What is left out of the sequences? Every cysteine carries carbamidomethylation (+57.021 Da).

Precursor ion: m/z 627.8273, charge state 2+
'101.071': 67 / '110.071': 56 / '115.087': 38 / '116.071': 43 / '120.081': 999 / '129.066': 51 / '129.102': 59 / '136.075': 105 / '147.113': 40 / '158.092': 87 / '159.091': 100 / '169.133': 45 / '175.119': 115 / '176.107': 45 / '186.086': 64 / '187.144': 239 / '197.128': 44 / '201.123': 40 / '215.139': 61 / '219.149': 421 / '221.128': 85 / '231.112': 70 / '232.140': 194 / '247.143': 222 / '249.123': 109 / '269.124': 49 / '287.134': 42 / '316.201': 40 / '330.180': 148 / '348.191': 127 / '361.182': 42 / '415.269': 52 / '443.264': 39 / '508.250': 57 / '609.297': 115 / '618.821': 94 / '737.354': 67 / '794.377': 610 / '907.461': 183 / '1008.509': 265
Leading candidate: VFTIGQTFEGR
Match confidence: very high, 99%
PTMs: none | Formula: C57H87N15O17 | Theoretical neutral mass: 1253.6404 Da | Mass error: -0.3 ppm | Intensity explained: 87% | Bond coverage: 9 of 10 | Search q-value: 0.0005
Annotated peaks: 120.081 -> immonium F, 794.377 -> y(7), 219.149 -> a(2), 1008.509 -> y(9), 187.144 -> int. TI-CO, 247.143 -> b(2), 232.140 -> y(2), 907.461 -> y(8), 330.180 -> b(3)-H2O, 348.191 -> b(3), 609.297 -> y(5), 175.119 -> y(1), 249.123 -> int. FT, 618.821 -> precursor-H2O++, 158.092 -> y(1)-NH3, 221.128 -> int. FT-CO, 231.112 -> int. FT-H2O, 101.071 -> immonium Q, 737.354 -> y(6), 186.086 -> int. GQ, 215.139 -> int. TI, 508.250 -> y(4), 269.124 -> int. GQT-H2O, 197.128 -> int. TI-H2O, 287.134 -> int. GQT, 361.182 -> y(3), 443.264 -> b(4)-H2O

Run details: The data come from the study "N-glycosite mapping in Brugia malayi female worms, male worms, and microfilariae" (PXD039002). The origin of the sample is Brugia malayi. Recorded for this sample: material: microfilariae; time: microfilariae; treatment: PNGase F deglycosylation in 18O water; extract: total tryptic peptides (no enrichment). Proteolytic enzyme: trypsin. Instrument used: Q Exactive. Fragmentation used: HCD.